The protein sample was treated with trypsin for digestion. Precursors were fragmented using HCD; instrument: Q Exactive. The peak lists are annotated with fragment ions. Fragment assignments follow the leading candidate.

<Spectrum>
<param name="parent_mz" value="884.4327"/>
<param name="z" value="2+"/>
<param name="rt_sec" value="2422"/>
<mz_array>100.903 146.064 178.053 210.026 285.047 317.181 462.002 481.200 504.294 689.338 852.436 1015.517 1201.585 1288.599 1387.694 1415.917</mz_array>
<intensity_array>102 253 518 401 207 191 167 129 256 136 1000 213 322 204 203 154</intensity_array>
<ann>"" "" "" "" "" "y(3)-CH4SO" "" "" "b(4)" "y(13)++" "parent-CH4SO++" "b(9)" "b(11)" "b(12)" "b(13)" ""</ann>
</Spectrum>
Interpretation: RYALPEGIDADSVM[+15.9949]SK
Estimated confidence: 90%
Also possible: none in contention
Elemental formula: C75H122N20O27S
Calculated mass: 1766.8509 Da
Intensity explained: 57%
Cleavages seen: 6 of 15
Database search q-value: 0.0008
Neutral mass: 1766.851 Da